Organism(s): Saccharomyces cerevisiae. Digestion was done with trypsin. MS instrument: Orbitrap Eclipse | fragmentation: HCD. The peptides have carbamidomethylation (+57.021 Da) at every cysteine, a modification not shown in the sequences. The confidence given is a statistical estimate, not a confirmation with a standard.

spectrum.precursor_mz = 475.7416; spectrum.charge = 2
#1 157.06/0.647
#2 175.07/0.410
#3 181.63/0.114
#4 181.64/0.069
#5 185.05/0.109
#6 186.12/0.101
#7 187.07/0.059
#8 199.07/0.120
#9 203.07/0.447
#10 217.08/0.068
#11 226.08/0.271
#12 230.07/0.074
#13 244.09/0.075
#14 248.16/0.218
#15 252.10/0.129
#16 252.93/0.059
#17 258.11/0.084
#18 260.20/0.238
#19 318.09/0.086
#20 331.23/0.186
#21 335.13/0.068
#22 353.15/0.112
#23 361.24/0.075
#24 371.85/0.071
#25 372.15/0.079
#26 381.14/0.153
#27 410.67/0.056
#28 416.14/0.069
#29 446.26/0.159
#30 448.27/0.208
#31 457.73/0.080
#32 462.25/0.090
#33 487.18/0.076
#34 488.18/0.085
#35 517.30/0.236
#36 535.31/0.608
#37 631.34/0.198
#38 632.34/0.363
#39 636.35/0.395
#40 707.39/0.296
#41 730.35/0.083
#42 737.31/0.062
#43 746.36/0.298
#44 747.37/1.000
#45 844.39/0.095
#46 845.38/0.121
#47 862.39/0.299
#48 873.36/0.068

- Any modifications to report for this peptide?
  No modifications to list.

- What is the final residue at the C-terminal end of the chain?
  Residue: lysine (K).

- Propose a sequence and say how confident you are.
  ENATSSLTK
Confidence: 99%

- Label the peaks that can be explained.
  b2-H2O (226.08) | b2 (244.09) | y2 (248.16) | y3 (361.24) | y4 (448.27) | y5-H2O (517.30) | y5 (535.31) | y6 (636.35) | y7 (707.39)
Probably mixed in: SDDNADALK, 2+, precursor 474.72. Ions: b2 (203.07) | y2 (260.20) | b3 (318.09) | y3 (331.23) | y4 (446.26) | y6 (631.34) | y7 (746.36)